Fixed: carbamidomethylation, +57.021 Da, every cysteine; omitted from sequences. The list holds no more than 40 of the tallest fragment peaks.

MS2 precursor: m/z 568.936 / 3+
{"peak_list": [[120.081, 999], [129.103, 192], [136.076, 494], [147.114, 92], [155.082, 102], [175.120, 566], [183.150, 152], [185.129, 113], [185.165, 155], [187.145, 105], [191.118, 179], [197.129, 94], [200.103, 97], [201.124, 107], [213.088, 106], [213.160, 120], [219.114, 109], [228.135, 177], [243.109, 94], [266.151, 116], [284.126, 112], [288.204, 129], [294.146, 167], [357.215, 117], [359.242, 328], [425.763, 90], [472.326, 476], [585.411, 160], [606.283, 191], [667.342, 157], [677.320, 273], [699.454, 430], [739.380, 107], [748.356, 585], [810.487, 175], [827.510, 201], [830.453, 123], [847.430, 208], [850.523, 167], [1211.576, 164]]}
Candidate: FAQFSGGYVAAYMHR, 99%
Chemical formula: C79H109N21O20S
Calculated mass: 1703.7878 Da
Backbone bonds with an ion: 7 of 14
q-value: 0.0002
Source protein: Elongation factor Ts (tsf, A0ABY3YYW5)
Residues: 144-158
Order taken from the database: F1-A2, Q3-F4, S5-Y8, Y12-H14
Ion assignments:
120.08  F immonium
748.36  y6+
175.12  y1+
136.08  Y immonium
677.32  y5+
847.43  y7+
606.28  y4+
191.12  a2+
1211.58  y11+
219.11  b2+
200.10  int AQ

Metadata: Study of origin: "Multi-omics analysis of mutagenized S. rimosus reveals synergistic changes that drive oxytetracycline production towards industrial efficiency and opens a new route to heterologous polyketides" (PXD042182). Origin (species): Streptomyces rimosus subsp. rimosus. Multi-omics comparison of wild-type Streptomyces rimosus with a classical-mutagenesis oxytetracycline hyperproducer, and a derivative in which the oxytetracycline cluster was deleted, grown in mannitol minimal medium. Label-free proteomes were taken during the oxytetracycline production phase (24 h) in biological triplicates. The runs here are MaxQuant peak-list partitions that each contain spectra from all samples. The sample: material: cells. Enzyme: trypsin. Spectra were acquired on Q Exactive HF. Charge deconvolution was applied to those fragments whose charge was readable.